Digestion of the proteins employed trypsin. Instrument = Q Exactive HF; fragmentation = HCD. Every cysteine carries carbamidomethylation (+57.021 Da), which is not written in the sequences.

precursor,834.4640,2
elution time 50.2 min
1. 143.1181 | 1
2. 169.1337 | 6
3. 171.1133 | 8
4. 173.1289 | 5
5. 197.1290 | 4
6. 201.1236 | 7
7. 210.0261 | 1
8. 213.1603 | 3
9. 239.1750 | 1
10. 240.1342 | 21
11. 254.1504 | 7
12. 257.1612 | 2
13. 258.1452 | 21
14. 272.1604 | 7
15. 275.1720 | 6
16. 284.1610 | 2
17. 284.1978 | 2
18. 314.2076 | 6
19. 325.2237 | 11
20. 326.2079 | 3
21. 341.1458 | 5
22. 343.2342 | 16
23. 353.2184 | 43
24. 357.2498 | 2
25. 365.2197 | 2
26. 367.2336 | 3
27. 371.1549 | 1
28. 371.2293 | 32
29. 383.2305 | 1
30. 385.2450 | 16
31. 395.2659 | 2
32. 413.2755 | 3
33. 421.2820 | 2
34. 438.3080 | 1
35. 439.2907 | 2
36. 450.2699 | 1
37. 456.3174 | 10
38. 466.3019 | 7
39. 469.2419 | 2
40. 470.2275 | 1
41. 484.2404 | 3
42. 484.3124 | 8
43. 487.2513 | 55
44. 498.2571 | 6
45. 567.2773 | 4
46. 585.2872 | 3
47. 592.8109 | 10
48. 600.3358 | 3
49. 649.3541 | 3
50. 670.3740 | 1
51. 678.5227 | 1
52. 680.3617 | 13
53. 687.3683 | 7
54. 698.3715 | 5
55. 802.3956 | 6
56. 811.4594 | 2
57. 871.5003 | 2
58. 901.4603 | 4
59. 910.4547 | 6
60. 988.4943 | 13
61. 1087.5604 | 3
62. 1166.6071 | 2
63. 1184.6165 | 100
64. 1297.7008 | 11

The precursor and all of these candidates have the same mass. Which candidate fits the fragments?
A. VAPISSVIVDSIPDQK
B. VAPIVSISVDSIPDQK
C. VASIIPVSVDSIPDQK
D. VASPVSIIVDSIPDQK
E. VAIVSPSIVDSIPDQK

Final answer: C, VASIIPVSVDSIPDQK. b and y ion matches: 7 for A, 8 for B, 16 for C, 8 for D and 8 for E.

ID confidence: very high
Marked peaks: y2 275.1720 | y4 487.2513 | y5 600.3358 | y6 687.3683 | y7 802.3956 | y8 901.4603 | y9 988.4943 | y10 1087.5604 | y11 1184.6165 | y11^2+ 592.8109 | y12 1297.7008 | y12^2+ 649.3541 | b2 171.1133 | b3 258.1452 | b4 371.2293 | b5 484.3124 | y2-H2O 257.1612 | y4-H2O 469.2419 | y4-NH3 470.2275 | y11-H2O 1166.6071 | b3-H2O 240.1342 | b4-H2O 353.2184 | b5-H2O 466.3019 | a2 143.1181 | a4 343.2342 | a5 456.3174 | internal PV-CO 169.1337 | internal SI-CO 173.1289 | internal PV 197.1290 | internal SI 201.1236 | internal ASI-H2O 254.1504 | internal ASI 272.1604 | internal PVS 284.1610 | internal SII 314.2076 | internal PDQ 341.1458 | internal PVSV 383.2305 | internal ASII 385.2450 | internal PVSVD 498.2571 | internal PVSVDS 585.2872